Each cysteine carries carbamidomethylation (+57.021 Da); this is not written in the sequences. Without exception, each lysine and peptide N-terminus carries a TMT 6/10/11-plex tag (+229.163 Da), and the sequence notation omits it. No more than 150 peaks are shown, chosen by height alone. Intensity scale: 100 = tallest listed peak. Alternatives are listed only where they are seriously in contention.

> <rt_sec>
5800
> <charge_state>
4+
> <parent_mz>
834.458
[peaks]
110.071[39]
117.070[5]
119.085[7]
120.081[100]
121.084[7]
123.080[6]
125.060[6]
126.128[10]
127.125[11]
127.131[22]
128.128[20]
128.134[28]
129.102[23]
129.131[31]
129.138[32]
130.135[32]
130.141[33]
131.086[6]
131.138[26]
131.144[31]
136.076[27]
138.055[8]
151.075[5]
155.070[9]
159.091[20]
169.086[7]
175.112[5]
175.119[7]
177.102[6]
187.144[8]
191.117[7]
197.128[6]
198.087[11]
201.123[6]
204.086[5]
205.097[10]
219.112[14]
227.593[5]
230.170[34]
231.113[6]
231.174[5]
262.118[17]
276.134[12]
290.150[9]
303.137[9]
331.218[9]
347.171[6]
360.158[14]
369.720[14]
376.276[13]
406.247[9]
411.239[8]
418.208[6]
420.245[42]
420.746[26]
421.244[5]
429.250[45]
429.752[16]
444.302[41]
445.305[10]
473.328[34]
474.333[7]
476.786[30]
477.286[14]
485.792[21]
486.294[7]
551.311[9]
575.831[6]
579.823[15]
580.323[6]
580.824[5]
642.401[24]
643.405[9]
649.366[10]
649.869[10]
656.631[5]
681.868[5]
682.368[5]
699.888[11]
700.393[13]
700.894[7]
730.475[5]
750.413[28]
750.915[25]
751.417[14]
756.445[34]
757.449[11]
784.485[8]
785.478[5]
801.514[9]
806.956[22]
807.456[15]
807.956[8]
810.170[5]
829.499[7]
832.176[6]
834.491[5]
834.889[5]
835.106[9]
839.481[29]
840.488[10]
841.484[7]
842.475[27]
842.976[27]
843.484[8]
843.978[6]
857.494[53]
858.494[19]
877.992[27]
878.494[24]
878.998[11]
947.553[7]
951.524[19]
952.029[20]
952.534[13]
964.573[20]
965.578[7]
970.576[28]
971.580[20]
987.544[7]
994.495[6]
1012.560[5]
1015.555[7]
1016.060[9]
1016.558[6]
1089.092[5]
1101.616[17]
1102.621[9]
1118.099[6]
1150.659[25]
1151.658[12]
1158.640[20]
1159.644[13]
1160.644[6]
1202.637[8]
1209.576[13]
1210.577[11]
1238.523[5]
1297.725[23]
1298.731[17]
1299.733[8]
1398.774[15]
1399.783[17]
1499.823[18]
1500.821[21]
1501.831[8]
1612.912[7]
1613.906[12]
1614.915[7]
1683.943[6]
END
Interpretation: TLPTNTLMGFGAFAALTTFWYATRPK, almost certain, 99%
Modified residues: only the fixed ones; Molecular formula: C152[13C]8H242N34[15N]2O39S; Calculated monoisotopic mass: 3333.7990 Da; Backbone bonds with an ion: 22 of 25; Source protein: Long-chain-fatty-acid--CoA ligase 1 (Acsl1, P41216); Precursor neutral mass: 3333.803 Da; Stretches of unproven order: P3-T4, G11-A12, T23-R24
Assigned peaks:
m/z 120.081: imm F
m/z 121.084: imm F M+1
m/z 126.128: reporter ion
m/z 127.125: reporter ion
m/z 127.131: reporter ion
m/z 128.128: reporter ion
m/z 128.134: reporter ion
m/z 129.131: reporter ion
m/z 129.138: reporter ion
m/z 130.135: reporter ion
m/z 130.141: reporter ion
m/z 131.138: reporter ion
m/z 131.144: reporter ion
m/z 136.076: imm Y
m/z 159.091: imm W
m/z 177.102: internal GF-CO
m/z 191.117: internal AF-CO
m/z 205.097: internal GF
m/z 219.112: internal AF
m/z 230.170: cleaved tag
m/z 231.174: cleaved tag M+1
m/z 262.118: internal GFG
m/z 276.134: internal FGA
m/z 290.150: internal AFA
m/z 331.218: b1
m/z 347.171: internal GAFA
m/z 376.276: y1
m/z 444.302: b2
m/z 445.305: b2 M+1
m/z 473.328: y2
m/z 474.333: y2 M+1
m/z 575.831: y7 2+
m/z 642.401: b4
m/z 643.405: b4 M+1
m/z 649.366: y8 2+
m/z 649.869: y8 2+ M+1
m/z 699.888: y9 2+
m/z 700.393: y9 2+ M+1
m/z 700.894: y9 2+ M+2
m/z 730.475: y4
m/z 750.413: y10 2+
m/z 750.915: y10 2+ M+1
m/z 751.417: y10 2+ M+2
m/z 756.445: b5
m/z 757.449: b5 M+1
m/z 784.485: y5-NH3
m/z 801.514: y5
m/z 806.956: y11 2+
m/z 807.456: y11 2+ M+1
m/z 807.956: y11 2+ M+2
m/z 829.499: a6
m/z 839.481: b6-H2O
m/z 840.488: b6-H2O M+1
m/z 841.484: b6-H2O M+2
m/z 842.475: y12 2+
m/z 842.976: y12 2+ M+1
m/z 843.484: y12 2+ M+2
m/z 843.978: y12 2+ M+3
m/z 857.494: b6
m/z 858.494: b6 M+1
m/z 877.992: y13 2+
m/z 878.494: y13 2+ M+1
m/z 878.998: y13 2+ M+2
m/z 947.553: y6-NH3
m/z 951.524: y14 2+
m/z 952.029: y14 2+ M+1
m/z 952.534: y14 2+ M+2
m/z 964.573: y6
m/z 965.578: y6 M+1
m/z 970.576: b7
m/z 971.580: b7 M+1
m/z 1015.555: y16 2+
m/z 1016.060: y16 2+ M+1
m/z 1016.558: y16 2+ M+2
m/z 1089.092: y17 2+
m/z 1101.616: b8
m/z 1102.621: b8 M+1
m/z 1150.659: y7
m/z 1151.658: y7 M+1
m/z 1158.640: b9
m/z 1159.644: b9 M+1
m/z 1160.644: b9 M+2
m/z 1297.725: y8
m/z 1298.731: y8 M+1
m/z 1299.733: y8 M+2
m/z 1398.774: y9
m/z 1399.783: y9 M+1
m/z 1499.823: y10
m/z 1500.821: y10 M+1
m/z 1501.831: y10 M+2
m/z 1612.912: y11
m/z 1613.906: y11 M+1
m/z 1614.915: y11 M+2
m/z 1683.943: y12

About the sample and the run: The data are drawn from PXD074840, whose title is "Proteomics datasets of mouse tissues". The sample was taken from Mus musculus. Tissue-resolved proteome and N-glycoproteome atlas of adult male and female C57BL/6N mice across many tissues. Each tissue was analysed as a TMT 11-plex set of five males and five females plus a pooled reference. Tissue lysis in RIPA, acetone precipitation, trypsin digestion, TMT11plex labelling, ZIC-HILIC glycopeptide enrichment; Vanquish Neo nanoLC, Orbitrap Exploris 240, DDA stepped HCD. Recorded for this sample: strain: C57BL/6N; sex: male and female mixed in TMT set. The protein sample was treated with trypsin for digestion. Spectra from Orbitrap Exploris 240, fragmentation method HCD.